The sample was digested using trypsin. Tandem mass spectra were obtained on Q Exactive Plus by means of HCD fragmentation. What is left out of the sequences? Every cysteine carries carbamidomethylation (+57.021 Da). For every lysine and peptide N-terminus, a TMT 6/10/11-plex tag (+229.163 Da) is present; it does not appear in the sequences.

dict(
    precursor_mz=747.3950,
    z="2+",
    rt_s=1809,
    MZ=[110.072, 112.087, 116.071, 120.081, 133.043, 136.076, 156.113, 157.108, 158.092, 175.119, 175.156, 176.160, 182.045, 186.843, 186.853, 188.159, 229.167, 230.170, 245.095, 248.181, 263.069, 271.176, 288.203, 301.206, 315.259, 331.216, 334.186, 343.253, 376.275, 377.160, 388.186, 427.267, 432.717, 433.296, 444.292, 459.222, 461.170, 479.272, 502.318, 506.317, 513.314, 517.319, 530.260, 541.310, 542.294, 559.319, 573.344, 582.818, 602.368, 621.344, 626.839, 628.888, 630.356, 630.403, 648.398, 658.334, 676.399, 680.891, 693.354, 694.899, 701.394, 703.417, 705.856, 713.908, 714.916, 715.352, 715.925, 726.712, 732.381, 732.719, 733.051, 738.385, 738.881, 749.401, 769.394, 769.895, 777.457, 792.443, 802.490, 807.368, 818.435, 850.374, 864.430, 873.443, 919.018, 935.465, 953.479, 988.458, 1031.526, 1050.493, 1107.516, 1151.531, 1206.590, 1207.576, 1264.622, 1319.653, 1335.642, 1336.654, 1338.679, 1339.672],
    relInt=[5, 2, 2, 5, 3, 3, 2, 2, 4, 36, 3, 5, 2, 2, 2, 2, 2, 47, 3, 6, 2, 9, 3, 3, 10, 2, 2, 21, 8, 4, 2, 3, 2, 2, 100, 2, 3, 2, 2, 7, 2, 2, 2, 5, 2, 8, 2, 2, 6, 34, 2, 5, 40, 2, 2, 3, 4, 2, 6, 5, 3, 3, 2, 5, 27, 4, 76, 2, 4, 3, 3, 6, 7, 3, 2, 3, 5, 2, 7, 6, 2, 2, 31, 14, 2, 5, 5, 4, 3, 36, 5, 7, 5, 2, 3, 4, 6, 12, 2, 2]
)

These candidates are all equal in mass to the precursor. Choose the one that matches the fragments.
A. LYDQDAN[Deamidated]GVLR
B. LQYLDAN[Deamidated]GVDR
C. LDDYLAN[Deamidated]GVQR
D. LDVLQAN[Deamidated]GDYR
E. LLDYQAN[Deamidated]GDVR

Candidate A, LYDQDAN[Deamidated]GVLR.

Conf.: 99%
Peak labels: immonium R-NH3 = 112.087, immonium Y = 136.076, y1-H2O = 157.108, y1-NH3 = 158.092, y1 = 175.119, cleaved tag = 230.170, y2-NH3 = 271.176, y2 = 288.203, a1 = 315.259, b1 = 343.253, y4-NH3 = 427.267, y4 = 444.292, b2 = 506.317, y5-NH3 = 542.294, y5 = 559.319, b3 = 621.344, y6 = 630.356, b4-NH3 = 732.381, parent-H2O²⁺ = 738.385, parent-NH3²⁺ = 738.881, b4 = 749.401, b5 = 864.430, y8 = 873.443, b6 = 935.465, b7 = 1050.493, b8 = 1107.516, y10 = 1151.531, b9 = 1206.590